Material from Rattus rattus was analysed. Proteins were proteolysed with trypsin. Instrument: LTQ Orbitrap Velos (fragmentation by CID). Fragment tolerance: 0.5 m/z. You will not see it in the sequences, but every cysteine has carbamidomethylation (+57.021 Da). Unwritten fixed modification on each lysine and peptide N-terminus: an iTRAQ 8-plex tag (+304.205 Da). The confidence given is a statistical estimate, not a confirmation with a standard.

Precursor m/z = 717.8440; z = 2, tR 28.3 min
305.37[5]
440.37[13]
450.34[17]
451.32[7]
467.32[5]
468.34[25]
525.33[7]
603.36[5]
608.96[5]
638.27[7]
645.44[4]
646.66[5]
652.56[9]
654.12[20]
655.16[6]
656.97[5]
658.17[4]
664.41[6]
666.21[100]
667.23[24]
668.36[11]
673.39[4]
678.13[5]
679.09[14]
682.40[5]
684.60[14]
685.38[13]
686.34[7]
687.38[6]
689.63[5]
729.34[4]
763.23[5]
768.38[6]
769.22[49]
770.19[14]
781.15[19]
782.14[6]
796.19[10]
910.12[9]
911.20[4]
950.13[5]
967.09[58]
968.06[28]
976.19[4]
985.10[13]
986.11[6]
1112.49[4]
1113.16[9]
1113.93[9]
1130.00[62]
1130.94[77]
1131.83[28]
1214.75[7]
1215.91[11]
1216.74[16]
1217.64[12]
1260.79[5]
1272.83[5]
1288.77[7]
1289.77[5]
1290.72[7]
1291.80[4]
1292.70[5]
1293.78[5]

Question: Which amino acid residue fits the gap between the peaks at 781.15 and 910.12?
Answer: gap=128.97; residue=glutamate (E); residue mass=129.04

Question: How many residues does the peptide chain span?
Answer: Residue count: 9.

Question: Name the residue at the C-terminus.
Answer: Arginine, symbol R.

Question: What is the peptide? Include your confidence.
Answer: YGEDSEQFR (confident)

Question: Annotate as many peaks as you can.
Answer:
450.34,y3
451.32,y3 isotope
468.34,b1
654.12,b3
655.16,b3 isotope
666.21,y5
667.23,y5 isotope
763.23,y6-H2O
769.22,b4
770.19,b4 isotope
781.15,y6
782.14,y6 isotope
910.12,y7
911.20,y7 isotope
950.13,y8-NH3
967.09,y8
968.06,y8 isotope
985.10,b6
986.11,b6 isotope
1113.16,b7

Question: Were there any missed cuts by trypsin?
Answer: Missed cleavages: none.

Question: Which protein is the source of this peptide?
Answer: Renin receptor (Atp6ap2, Q6AXS4, Rattus norvegicus), residues 227 to 235.